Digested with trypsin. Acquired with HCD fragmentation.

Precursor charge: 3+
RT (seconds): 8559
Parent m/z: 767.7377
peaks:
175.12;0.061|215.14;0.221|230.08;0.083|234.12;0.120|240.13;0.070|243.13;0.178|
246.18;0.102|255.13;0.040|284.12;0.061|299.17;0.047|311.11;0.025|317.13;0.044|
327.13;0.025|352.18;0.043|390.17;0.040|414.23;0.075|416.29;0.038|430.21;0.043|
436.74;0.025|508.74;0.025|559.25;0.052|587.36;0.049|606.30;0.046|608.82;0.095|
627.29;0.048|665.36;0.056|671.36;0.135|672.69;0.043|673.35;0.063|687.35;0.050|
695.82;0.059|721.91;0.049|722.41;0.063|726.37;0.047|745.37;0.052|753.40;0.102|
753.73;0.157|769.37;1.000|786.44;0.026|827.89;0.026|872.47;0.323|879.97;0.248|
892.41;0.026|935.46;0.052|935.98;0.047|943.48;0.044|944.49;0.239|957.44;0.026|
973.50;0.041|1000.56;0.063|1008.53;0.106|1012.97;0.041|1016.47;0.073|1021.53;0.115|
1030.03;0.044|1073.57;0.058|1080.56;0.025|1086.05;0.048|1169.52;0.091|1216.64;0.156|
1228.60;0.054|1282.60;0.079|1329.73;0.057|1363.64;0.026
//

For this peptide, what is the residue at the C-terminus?
K (lysine).

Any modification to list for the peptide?
Modified: yes (carbamylation on the N-terminus).

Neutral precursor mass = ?
The calculation (m/z − 1.00728) × 3 returns 2300.191 Da.

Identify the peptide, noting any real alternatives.
1. [Carbamyl]-IEKEGMQLISEKPETEAVVK [0.90]
2. IEK[Carbamyl]EGMQLISEKPETEAVVK [0.05]

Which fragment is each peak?
246.18 (y2); 416.29 (y4); 872.47 (y8); 436.74 (y8^2); 1000.56 (y9); 1216.64 (y11); 608.82 (y11^2); 1329.73 (y12); 665.36 (y12^2); 721.91 (y13^2); 879.97 (y16^2); 944.49 (y17^2); 1008.53 (y18^2); 672.69 (y18^3); 414.23 (b3); 430.21 (b7^2); 943.48 (b16^2); 935.98 (y17-17^2); 317.13 (internal-GMQ); 627.29 (internal-PETEAV); 722.41 (y13^2 iso1)